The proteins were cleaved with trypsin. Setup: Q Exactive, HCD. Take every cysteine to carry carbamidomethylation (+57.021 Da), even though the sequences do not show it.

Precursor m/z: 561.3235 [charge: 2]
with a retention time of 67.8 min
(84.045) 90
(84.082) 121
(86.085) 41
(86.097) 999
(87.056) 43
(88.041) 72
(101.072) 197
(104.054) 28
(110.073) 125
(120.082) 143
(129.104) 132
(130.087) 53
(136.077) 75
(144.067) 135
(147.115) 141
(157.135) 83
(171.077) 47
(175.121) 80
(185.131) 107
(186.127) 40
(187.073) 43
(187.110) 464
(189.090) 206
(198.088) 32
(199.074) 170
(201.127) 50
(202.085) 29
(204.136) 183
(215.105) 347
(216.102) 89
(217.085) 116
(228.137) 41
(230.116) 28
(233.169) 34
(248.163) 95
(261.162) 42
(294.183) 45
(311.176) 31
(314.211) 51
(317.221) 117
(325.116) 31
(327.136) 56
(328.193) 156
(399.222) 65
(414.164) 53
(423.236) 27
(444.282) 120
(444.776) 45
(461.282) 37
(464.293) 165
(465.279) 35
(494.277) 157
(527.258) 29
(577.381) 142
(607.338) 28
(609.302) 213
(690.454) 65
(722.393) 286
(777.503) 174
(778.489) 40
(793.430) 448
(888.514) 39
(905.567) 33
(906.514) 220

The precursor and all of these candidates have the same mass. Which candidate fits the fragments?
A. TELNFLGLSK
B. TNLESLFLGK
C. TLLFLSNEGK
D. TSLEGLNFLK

B = TNLESLFLGK.

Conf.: 95%
Peak assignments:
y1	147.115
y2	204.136
y3	317.221
y4	464.293
y5	577.381
y8	906.514
b2	216.102
y1-H2O	129.104
y1-NH3	130.087
y2-H2O	186.127
y2-NH3	187.110
y8-H2O	888.514
y8-H2O^2	444.776
b2-H2O	198.088
b2-NH3	199.074
b3-H2O	311.176
b5-H2O	527.258
internal-ES-CO	189.090
internal-SL	201.127
internal-ES	217.085
internal-NL	228.137
internal-LF-CO	233.169
internal-LF	261.162
internal-SLFL	461.282
immonium E-H2O	84.045
immonium K-NH3	84.082
immonium L/I	86.097
immonium N	87.056
immonium F	120.082